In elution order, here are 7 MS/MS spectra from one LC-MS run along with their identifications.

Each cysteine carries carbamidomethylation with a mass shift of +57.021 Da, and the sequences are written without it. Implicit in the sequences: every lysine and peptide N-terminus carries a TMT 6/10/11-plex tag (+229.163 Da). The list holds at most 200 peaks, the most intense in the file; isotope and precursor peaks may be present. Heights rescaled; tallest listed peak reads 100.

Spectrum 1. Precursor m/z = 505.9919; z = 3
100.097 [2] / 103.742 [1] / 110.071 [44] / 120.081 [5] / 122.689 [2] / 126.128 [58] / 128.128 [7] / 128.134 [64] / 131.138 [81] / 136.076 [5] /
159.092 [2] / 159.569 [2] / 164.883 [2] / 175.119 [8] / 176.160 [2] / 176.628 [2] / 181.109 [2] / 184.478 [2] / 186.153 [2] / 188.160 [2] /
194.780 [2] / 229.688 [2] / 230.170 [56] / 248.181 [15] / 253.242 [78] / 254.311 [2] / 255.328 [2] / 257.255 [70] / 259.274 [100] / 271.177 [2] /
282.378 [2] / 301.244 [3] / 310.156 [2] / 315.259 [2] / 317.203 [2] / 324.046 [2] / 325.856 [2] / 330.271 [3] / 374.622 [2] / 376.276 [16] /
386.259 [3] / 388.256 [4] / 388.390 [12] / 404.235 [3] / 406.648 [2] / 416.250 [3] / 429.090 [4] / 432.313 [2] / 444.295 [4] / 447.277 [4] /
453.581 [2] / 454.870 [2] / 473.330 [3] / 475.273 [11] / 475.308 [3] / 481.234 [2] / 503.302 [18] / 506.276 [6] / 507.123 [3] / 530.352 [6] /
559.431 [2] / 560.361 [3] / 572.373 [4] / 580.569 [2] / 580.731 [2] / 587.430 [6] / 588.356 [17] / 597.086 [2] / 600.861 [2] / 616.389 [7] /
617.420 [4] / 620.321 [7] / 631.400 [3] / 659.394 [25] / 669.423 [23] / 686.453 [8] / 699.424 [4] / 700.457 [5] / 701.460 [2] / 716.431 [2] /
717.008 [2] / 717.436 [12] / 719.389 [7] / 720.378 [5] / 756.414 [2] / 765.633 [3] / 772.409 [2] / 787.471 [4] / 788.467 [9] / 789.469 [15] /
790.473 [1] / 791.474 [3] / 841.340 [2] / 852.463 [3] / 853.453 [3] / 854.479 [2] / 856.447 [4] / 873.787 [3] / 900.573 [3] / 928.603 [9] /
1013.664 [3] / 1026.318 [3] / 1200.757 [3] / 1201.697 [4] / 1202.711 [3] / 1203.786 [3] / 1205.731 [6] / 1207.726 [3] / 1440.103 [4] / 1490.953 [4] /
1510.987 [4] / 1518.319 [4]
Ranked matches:
- SSVITIPGRK (0.90)
Peak identities: y1 at 376.276; y4 at 686.453; y7 at 1013.664; b1 at 317.203; b2 at 404.235; b3 at 503.302; b4 at 616.389; b5 at 717.436; y3-NH3 at 572.373; y4-NH3 at 669.423; b5-H2O at 699.424; a3 at 475.308; intact tag at 230.170; reporter ion at 126.128; reporter ion at 128.128; reporter ion at 128.134; reporter ion at 131.138

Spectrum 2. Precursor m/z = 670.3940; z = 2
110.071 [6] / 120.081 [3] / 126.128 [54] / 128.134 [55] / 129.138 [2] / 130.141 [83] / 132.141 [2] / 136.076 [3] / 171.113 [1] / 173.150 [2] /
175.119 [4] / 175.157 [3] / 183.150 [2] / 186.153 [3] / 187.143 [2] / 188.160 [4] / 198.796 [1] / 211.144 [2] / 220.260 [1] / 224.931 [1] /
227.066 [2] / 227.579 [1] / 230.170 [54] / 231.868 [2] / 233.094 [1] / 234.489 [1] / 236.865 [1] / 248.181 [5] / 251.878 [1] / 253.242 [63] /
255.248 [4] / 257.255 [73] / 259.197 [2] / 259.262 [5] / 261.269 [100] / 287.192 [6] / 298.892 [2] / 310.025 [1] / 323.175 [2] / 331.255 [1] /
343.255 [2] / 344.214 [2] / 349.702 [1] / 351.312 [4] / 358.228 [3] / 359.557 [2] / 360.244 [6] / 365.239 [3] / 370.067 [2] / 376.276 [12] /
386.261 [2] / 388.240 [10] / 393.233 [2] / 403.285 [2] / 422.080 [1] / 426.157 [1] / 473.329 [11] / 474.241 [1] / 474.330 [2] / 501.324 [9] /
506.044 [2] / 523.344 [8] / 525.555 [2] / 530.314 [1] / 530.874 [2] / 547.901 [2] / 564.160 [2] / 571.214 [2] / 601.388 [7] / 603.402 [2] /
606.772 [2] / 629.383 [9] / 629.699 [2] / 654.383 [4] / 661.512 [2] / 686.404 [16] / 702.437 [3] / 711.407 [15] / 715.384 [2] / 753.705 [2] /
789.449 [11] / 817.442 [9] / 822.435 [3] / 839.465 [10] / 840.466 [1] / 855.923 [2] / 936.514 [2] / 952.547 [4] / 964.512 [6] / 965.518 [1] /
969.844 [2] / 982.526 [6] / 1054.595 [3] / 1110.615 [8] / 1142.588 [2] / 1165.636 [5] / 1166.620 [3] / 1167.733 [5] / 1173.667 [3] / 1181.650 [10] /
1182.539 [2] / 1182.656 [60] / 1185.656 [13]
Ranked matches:
- GTLQGMFK (0.99)
Peak identities: y1 at 376.276; y2 at 523.344; y3 at 654.383; y4 at 711.407; y5 at 839.465; y6 at 952.547; b1 at 287.192; b2 at 388.240; b3 at 501.324; b4 at 629.383; b5 at 686.404; b6 at 817.442; b7 at 964.512; y5-NH3 at 822.435; a1 at 259.197; a2 at 360.244; a3 at 473.329; a4 at 601.388; a6 at 789.449; a7 at 936.514; imm. F at 120.081; intact tag at 230.170; reporter ion at 126.128; reporter ion at 128.134; reporter ion at 129.138; reporter ion at 130.141; a3+i at 474.330; y5+i at 840.466; b7+i at 965.518

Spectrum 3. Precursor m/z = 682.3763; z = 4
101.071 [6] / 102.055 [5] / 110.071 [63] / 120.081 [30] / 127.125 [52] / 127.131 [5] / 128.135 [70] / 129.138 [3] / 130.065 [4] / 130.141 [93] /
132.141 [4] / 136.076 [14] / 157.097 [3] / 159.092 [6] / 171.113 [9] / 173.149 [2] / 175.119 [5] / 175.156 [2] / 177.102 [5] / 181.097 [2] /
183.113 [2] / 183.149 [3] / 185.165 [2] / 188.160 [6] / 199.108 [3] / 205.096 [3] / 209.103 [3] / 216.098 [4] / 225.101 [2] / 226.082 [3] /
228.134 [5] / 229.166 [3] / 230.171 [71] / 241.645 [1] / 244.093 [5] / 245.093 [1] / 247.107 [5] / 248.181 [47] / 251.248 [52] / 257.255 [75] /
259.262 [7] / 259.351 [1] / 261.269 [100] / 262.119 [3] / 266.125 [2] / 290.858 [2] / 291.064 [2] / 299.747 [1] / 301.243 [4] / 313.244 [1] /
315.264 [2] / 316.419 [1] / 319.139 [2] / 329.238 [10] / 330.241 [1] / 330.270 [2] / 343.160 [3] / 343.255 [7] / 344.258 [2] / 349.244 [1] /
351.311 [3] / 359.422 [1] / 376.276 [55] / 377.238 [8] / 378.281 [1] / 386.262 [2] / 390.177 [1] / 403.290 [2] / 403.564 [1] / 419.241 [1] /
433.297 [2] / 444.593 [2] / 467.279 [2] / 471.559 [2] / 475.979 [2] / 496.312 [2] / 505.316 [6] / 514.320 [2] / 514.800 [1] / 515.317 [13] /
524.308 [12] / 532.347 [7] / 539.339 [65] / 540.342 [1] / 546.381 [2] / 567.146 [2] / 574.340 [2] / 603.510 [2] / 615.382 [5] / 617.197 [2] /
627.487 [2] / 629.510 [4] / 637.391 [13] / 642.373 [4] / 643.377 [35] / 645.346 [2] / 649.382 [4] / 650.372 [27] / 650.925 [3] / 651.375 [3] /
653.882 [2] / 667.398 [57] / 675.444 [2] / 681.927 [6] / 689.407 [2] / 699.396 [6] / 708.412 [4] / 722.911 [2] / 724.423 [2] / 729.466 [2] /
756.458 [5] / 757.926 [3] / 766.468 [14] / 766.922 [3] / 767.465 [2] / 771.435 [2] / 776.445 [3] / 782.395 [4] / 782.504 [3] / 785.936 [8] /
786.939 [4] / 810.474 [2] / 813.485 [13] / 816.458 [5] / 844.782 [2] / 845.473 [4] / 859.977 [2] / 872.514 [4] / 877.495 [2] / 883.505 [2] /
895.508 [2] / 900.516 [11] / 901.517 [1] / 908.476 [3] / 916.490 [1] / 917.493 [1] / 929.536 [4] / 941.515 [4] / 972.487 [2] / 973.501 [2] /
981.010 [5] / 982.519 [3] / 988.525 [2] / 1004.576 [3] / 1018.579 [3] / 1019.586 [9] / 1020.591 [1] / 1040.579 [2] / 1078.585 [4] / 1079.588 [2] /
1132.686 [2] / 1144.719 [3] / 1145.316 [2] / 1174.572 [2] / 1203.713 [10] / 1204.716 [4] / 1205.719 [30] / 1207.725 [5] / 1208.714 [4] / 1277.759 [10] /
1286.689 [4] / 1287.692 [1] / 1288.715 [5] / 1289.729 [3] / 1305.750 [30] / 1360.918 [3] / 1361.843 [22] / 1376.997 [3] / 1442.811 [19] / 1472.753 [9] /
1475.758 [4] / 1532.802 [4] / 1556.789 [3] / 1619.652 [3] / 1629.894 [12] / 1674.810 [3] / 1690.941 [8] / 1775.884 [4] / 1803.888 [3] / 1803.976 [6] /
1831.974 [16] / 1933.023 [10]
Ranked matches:
- FFLSNTRPLHAGFNEVQYK (0.99)
Peak identities: y1 at 376.276; y2 at 539.339; y3 at 667.398; y4 at 766.468; y5 at 895.508; b1 at 377.238; b2 at 524.308; b3 at 637.391; b4 at 724.423; b9 at 1305.750; b10 at 1442.811; b12²⁺ at 785.936; b14 at 1831.974; b14²⁺ at 916.490; b15²⁺ at 981.010; y3-NH3 at 650.372; y5-H2O at 877.495; b7-NH3 at 1078.585; b9-NH3 at 1288.715; a1 at 349.244; a2 at 496.312; a9 at 1277.759; a14 at 1803.976; int. HAG at 266.125; int. GFN at 319.139; int. NEV at 343.160; int. AGFN at 390.177; int. PLHA at 419.241; imm. Q at 101.071; imm. E at 102.055; imm. H at 110.071; imm. F at 120.081; imm. Y at 136.076; intact tag at 230.171; reporter ion at 127.125; reporter ion at 127.131; reporter ion at 128.135; reporter ion at 129.138; reporter ion at 130.141; y2+i at 540.342; y3-NH3+i at 651.375; y4+i at 767.465; b7-NH3+i at 1079.588; b9-NH3+i at 1289.729

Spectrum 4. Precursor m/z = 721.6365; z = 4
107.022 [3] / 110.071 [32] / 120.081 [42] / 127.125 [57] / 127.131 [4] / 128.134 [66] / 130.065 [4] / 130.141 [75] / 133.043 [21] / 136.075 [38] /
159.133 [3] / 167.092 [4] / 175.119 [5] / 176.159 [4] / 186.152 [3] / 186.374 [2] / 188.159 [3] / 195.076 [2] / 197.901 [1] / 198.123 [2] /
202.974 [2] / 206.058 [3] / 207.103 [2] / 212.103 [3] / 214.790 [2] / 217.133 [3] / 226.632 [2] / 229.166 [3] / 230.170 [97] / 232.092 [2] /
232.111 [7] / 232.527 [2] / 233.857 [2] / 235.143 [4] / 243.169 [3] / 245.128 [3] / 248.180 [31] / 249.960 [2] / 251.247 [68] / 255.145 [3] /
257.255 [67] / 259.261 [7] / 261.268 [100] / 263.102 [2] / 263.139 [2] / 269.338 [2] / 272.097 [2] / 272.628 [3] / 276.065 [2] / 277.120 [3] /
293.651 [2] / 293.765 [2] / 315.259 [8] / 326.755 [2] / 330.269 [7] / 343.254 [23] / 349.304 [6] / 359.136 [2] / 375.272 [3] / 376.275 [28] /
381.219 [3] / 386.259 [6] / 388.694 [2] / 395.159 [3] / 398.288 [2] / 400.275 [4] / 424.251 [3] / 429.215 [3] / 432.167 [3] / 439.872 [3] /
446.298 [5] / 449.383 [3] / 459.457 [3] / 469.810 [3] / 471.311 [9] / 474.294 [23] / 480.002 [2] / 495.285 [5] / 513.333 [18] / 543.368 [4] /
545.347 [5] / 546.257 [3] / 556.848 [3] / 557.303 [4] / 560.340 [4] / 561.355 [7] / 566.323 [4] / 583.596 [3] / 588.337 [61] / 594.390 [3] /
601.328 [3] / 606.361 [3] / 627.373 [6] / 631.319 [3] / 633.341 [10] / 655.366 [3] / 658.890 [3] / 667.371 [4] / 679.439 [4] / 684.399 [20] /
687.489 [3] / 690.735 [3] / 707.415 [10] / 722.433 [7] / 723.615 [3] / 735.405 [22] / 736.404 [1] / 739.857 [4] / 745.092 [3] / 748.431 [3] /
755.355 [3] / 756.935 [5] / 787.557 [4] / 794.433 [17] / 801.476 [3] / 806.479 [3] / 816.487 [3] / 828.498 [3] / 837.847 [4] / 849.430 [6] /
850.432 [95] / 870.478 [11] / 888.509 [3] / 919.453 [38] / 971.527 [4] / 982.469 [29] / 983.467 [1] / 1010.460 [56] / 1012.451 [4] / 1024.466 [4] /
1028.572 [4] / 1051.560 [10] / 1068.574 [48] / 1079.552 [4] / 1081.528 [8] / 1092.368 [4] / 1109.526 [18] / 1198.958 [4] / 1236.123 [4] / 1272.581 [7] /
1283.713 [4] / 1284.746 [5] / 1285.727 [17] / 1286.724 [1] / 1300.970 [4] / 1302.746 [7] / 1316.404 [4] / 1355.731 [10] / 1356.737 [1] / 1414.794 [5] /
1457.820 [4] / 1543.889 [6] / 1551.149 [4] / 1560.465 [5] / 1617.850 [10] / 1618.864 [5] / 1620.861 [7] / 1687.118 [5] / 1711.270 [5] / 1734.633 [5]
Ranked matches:
- LMNFDCVYVSKPTWGNHK (0.99)
Peak identities: y1 at 376.275; y2 at 513.333; y3 at 627.373; y4 at 684.399; y5 at 870.478; y6 at 971.527; y7 at 1068.574; y9²⁺ at 756.935; y10²⁺ at 806.479; b1 at 343.254; b2 at 474.294; b3 at 588.337; b4 at 735.405; b5 at 850.432; b6 at 1010.460; b7 at 1109.526; b8 at 1272.581; y4-NH3 at 667.371; y7-NH3 at 1051.560; y9-NH3²⁺ at 748.431; a1 at 315.259; a2 at 446.298; a3 at 560.340; a6 at 982.469; a7 at 1081.528; int. VY-CO at 235.143; int. FD at 263.102; int. VY at 263.139; int. DC at 276.065; imm. H at 110.071; imm. F at 120.081; imm. C(cam) at 133.043; imm. Y at 136.075; intact tag at 230.170; reporter ion at 127.125; reporter ion at 127.131; reporter ion at 128.134; reporter ion at 130.141; b4+i at 736.404; a6+i at 983.467

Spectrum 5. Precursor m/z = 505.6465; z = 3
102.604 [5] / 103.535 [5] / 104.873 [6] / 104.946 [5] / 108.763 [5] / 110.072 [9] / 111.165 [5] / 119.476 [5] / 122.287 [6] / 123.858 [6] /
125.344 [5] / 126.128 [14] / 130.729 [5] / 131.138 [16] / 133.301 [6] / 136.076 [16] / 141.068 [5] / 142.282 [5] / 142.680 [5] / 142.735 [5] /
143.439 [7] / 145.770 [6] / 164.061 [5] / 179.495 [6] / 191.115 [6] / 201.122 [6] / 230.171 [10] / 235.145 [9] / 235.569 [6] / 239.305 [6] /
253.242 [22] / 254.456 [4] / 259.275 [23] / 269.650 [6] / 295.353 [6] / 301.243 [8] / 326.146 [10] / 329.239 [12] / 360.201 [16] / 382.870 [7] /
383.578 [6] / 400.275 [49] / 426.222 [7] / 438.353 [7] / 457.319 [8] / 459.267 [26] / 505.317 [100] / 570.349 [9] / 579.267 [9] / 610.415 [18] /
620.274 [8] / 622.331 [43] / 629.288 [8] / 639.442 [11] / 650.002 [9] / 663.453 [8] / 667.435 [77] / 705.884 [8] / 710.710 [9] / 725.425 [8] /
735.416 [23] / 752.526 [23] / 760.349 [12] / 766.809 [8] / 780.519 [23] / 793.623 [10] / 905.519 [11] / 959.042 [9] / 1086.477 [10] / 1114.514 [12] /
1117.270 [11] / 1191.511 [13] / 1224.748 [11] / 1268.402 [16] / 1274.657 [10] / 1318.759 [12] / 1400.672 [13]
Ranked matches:
- VAPIGLLYVGQR (0.99)
Peak identities: y3 at 360.201; y4 at 459.267; y5 at 622.331; y6 at 735.416; y8 at 905.519; b1 at 329.239; b2 at 400.275; b4 at 610.415; b5 at 667.435; b6 at 780.519; a1 at 301.243; a5 at 639.442; a6 at 752.526; imm. Y at 136.076; intact tag at 230.171; reporter ion at 126.128; reporter ion at 131.138

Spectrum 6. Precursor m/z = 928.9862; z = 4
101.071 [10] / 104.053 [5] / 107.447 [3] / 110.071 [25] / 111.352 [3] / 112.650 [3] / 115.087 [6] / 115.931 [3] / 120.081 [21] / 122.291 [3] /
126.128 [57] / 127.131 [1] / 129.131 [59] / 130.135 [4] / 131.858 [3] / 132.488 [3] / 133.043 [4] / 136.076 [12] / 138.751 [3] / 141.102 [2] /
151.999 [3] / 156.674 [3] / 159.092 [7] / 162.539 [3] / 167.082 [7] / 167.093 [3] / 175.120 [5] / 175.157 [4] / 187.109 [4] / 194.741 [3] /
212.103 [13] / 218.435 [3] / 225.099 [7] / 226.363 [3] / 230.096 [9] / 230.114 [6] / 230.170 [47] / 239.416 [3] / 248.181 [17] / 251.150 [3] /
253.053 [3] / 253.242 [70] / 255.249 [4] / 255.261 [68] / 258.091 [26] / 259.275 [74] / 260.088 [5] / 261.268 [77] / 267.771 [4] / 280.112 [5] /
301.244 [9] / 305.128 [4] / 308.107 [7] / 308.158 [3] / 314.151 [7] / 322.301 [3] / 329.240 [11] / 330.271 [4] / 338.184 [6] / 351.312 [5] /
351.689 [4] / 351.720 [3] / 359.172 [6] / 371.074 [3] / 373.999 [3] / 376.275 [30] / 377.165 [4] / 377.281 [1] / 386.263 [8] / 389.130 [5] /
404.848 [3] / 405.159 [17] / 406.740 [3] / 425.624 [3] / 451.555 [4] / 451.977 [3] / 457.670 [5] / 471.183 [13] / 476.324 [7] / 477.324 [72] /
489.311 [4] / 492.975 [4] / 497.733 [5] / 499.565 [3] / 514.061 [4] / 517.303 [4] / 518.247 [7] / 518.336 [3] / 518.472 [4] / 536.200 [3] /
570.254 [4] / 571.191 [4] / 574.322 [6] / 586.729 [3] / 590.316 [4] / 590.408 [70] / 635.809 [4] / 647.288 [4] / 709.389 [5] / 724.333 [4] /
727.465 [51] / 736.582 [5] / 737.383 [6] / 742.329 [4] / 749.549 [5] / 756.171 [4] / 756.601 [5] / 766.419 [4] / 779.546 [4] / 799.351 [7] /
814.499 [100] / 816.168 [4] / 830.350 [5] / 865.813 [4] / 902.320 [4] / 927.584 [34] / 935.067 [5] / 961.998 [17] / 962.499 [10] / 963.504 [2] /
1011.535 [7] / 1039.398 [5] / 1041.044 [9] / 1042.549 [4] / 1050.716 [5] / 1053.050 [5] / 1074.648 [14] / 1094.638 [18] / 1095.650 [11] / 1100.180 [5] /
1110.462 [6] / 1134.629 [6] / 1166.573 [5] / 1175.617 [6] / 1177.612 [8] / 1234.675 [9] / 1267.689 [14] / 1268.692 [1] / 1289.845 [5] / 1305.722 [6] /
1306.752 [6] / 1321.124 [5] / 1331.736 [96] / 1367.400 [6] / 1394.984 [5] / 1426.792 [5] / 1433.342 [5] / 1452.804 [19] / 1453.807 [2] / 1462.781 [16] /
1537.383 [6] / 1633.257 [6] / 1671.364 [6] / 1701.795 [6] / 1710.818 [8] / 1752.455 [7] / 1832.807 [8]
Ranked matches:
- VGMGYKPNFPNSGDVTQMPCFISHLTK (0.99)
Peak identities: y1 at 376.275; y2 at 477.324; y3 at 590.408; y4 at 727.465; y5 at 814.499; y7 at 1074.648; y8 at 1234.675; y9 at 1331.736; y10 at 1462.781; b1 at 329.240; b2 at 386.263; b3 at 517.303; b4 at 574.322; b5 at 737.383; b6 at 1094.638; b8 at 1305.722; b9 at 1452.804; b14²⁺ at 961.998; b15²⁺ at 1011.535; b10-H2O²⁺ at 766.419; b16-H2O²⁺ at 1053.050; a1 at 301.244; a3 at 489.311; a5 at 709.389; int. PN at 212.103; int. SH at 225.099; int. PC-CO at 230.096; int. TQ at 230.114; int. HL at 251.150; int. PC at 258.091; int. SGD at 260.088; int. CF-CO at 280.112; int. CF at 308.107; int. ISH at 338.184; int. PNF at 359.172; int. MPC at 389.130; int. PCF at 405.159; int. PNSGD at 471.183; int. PCFI at 518.247; int. MPCF at 536.200; int. PNSGDV at 570.254; int. PCFISH at 742.329; imm. Q at 101.071; imm. M at 104.053; imm. H at 110.071; imm. F at 120.081; imm. C(cam) at 133.043; imm. Y at 136.076; intact tag at 230.170; reporter ion at 126.128; reporter ion at 127.131; reporter ion at 129.131; reporter ion at 130.135; y1+i at 377.281; b14²⁺+i at 962.499; b6+i at 1095.650; b9+i at 1453.807

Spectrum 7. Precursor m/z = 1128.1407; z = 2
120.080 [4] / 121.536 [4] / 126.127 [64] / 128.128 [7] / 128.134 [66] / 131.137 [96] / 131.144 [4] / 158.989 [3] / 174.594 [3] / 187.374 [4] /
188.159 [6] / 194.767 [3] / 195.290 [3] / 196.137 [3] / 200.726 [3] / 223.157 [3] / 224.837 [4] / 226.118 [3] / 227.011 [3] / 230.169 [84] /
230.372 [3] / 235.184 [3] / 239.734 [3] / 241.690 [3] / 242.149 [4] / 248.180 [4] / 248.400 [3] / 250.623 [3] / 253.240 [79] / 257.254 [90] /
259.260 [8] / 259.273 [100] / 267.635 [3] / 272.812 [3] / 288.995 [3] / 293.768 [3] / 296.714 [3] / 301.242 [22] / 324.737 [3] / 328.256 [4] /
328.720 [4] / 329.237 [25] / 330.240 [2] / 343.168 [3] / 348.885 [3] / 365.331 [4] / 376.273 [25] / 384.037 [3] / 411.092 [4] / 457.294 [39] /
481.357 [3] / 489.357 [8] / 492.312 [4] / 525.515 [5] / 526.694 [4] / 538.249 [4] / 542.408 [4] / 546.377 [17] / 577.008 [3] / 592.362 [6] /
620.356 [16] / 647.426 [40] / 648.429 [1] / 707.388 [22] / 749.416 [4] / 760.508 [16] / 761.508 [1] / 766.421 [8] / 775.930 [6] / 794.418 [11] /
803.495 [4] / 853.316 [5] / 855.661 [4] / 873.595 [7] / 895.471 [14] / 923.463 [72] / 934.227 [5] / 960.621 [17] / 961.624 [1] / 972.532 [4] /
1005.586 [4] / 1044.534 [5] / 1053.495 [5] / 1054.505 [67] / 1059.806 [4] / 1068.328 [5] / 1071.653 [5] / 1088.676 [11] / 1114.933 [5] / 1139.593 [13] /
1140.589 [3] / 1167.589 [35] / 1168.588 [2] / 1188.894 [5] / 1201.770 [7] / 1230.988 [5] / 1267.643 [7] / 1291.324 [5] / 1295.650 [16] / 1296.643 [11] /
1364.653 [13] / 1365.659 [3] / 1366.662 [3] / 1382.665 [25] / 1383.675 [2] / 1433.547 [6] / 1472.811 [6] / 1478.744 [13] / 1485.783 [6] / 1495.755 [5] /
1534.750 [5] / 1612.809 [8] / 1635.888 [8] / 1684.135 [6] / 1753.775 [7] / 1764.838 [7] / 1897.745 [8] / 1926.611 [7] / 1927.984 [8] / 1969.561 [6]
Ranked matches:
- VQYSSEMLQSLITGIK (0.99)
Peak identities: y1 at 376.273; y2 at 489.357; y3 at 546.377; y4 at 647.426; y5 at 760.508; y6 at 873.595; y7 at 960.621; y8 at 1088.676; y9 at 1201.770; b1 at 329.237; b2 at 457.294; b3 at 620.356; b4 at 707.388; b5 at 794.418; b6 at 923.463; b7 at 1054.505; b8 at 1167.589; b9 at 1295.650; b10 at 1382.665; b11 at 1495.755; y8-NH3 at 1071.653; y12-NH3²⁺ at 766.421; b10-H2O at 1364.653; b11-NH3 at 1478.744; a1 at 301.242; a3 at 592.362; a6 at 895.471; a8 at 1139.593; a9 at 1267.643; int. LQ at 242.149; intact tag at 230.169; reporter ion at 126.127; reporter ion at 128.128; reporter ion at 128.134; reporter ion at 131.137; reporter ion at 131.144; b1+i at 330.240; y4+i at 648.429; y5+i at 761.508; y7+i at 961.624; a8+i at 1140.589; b8+i at 1168.588; b9+i at 1296.643; b10-H2O+i at 1365.659; b10-H2O+2i at 1366.662; b10+i at 1383.675

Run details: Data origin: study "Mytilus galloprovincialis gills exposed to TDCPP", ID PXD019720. The sample originates from Mytilus galloprovincialis. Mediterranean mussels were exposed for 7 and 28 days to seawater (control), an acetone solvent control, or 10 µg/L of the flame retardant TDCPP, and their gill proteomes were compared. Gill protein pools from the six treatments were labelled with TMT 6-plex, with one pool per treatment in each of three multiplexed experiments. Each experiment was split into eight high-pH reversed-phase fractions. The peptides result from digestion with trypsin. What were the spectra measured on? LTQ Orbitrap Elite.